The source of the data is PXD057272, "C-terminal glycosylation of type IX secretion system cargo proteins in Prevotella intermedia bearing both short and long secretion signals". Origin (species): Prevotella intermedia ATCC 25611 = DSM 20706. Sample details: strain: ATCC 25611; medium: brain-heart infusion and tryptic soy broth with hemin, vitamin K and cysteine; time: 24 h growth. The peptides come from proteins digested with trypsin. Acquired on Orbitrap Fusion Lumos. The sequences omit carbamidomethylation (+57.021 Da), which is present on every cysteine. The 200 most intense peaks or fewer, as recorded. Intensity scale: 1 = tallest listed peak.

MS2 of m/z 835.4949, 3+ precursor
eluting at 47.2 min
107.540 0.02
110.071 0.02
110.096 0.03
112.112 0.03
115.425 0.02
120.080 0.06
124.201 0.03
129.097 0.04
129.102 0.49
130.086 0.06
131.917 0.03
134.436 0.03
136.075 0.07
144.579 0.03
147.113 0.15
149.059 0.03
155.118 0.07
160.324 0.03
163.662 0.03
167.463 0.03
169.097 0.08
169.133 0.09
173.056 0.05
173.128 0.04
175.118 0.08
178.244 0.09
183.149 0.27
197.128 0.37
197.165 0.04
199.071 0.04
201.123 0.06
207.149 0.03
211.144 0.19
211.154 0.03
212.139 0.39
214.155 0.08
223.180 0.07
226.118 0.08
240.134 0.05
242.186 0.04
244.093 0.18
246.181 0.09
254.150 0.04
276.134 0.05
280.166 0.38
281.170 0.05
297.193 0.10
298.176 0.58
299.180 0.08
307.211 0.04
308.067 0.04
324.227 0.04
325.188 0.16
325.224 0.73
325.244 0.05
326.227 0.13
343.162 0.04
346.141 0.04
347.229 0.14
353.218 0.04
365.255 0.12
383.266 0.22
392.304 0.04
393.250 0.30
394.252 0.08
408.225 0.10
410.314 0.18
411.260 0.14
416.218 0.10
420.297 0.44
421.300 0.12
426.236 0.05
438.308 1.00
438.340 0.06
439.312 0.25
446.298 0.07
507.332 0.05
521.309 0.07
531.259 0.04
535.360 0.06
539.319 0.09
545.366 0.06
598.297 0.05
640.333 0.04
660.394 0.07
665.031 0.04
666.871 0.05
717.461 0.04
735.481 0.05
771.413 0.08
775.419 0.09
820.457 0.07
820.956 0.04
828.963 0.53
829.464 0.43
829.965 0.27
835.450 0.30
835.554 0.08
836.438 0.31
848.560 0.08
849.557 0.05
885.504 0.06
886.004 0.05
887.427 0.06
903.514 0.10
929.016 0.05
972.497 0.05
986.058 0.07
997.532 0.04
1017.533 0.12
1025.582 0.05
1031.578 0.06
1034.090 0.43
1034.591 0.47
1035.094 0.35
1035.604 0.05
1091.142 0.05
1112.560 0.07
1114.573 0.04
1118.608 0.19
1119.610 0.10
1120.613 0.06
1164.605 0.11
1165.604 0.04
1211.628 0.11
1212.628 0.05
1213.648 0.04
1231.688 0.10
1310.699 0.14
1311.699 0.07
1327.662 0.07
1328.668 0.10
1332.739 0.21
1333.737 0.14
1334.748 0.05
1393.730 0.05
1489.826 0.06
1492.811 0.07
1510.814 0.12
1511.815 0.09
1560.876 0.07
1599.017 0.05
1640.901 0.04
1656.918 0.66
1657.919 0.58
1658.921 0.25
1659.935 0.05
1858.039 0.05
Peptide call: [Delta:H(2)C(2)]-IGKLPISIPAGVTISQKDDVVTVK - 0.90
PTMs: an acetaldehyde adduct on the N-terminus | Calculated monoisotopic mass: 2503.4625 Da | Error: +0.1 ppm | Bonds covered: 19 of 23 | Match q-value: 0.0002 | Neutral mass: 2503.463 Da | Residues the ladder does not order: I1-G2, P9-V12
Marked peaks: 112.112 (a1), 129.102 (y1-H2O), 130.086 (y1-NH3), 147.113 (y1), 169.097 (internal-PA), 169.133 (a2), 173.128 (internal-IS-CO), 197.128 (b2), 201.123 (internal-IS), 211.144 (b4-NH3++), 226.118 (internal-PAG), 242.186 (internal-KL), 246.181 (y2), 280.166 (internal-PIS-H2O), 281.170 (internal-PIS-H2O M+1), 298.176 (internal-PIS), 299.180 (internal-PIS M+1), 307.211 (b3-H2O), 324.227 (internal-LPI), 325.188 (internal-PAGV), 325.224 (b3), 326.227 (b3 M+1), 347.229 (y3), 410.314 (a4), 411.260 (internal-LPIS), 420.297 (b4-H2O), 421.300 (b4-H2O M+1), 426.236 (internal-PAGVT), 438.308 (b4), 439.312 (b4 M+1), 446.298 (y4), 535.360 (b5), 539.319 (internal-PAGVTI), 545.366 (y5), 660.394 (y6), 666.871 (y12++), 717.461 (b7-H2O), 735.481 (b7), 775.419 (y7), 828.963 (y16++), 829.464 (y16++ M+1), 829.965 (y16++ M+2), 848.560 (b8), 849.557 (b8 M+1), 885.504 (y17++), 886.004 (y17++ M+1), 903.514 (y8), 929.016 (y18++), 1025.582 (y20-NH3++), 1031.578 (y9), 1034.090 (y20++), 1034.591 (y20++ M+1), 1035.094 (y20++ M+2), 1035.604 (y20++ M+3), 1118.608 (y10), 1119.610 (y10 M+1), 1120.613 (y10 M+2), 1231.688 (y11), 1332.739 (y12), 1333.737 (y12 M+1), 1334.748 (y12 M+2), 1656.918 (y16), 1657.919 (y16 M+1), 1658.921 (y16 M+2), 1659.935 (y16 M+3)